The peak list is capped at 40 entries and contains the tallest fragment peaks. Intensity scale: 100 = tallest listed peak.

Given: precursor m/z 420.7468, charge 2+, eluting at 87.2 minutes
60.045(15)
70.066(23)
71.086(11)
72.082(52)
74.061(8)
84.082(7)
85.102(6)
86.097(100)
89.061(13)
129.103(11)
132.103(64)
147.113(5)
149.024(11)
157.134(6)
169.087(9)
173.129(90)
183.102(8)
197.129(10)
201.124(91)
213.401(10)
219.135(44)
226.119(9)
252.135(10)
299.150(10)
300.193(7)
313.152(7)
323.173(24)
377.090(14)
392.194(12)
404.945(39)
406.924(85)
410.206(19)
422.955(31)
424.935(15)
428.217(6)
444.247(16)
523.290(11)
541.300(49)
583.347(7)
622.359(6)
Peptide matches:
- SLVPPGASL (prob. 0.98)
Mass error: +4.5 ppm | Matched intensity: 67% | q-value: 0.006 | From protein: A-kinase anchor protein 13 (AKAP13, Q12802) | Protein's organism: Homo sapiens | Observed mass: 839.479 Da | Order not fixed by the main ion series: S1-L2, P5-A7
Assigned peaks:
a1	60.045
immonium P	70.066
immonium V	72.082
immonium L/I	86.097
y1	132.103
a2	173.129
int(VP)	197.129
b2	201.124
y2	219.135
int(PGA)	226.119
int(PPG)	252.135
b3	300.193
int(PGAS)	313.152
int(PPGA)	323.173
int(PPGAS)	410.206
y5	444.247
y6-H2O	523.290
y6	541.300
b7	622.359

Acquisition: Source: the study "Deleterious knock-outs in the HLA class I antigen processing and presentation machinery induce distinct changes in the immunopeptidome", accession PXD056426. Organism of origin: Homo sapiens. Protease digestion: not performed. Recorded with HCD fragmentation (instrument: Q Exactive HF).